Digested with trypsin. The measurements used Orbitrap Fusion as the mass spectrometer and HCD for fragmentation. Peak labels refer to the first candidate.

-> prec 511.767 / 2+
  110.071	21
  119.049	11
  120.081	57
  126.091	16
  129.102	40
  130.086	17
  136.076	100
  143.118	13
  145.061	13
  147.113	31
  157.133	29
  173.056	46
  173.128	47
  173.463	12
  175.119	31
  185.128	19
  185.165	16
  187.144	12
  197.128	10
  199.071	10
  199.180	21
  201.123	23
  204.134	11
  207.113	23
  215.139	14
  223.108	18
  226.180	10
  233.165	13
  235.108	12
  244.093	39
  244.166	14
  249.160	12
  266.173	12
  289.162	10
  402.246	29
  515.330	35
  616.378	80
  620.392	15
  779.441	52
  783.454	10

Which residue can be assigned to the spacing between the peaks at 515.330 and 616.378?
The gap comes to 101.048. The residue that fits is threonine (T), residue mass 101.048.

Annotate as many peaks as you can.
- 175.12: y1
- 289.16: y2
- 402.25: y3
- 515.33: y4
- 616.38: y5
- 779.44: y6
- 173.06: b2
- 244.09: b3
- 145.06: a2
- 187.14: TI-CO internal
- 197.13: TI-H2O internal
- 207.11: AY-CO internal
- 215.14: TI internal
- 235.11: AY internal
- 136.08: Y immonium

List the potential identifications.
DGAYTILNR (confidence 99%)

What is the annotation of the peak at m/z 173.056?
For m/z 173.056, the assignment is b2: the first 2 residues (DG), charge 1+.

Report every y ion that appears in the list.
y1, y2, y3, y4, y5 and y6.

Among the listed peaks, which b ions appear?
b2 and b3.

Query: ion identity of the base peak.
The m/z 136.076 peak is Y immonium, meaning the immonium ion of tyrosine.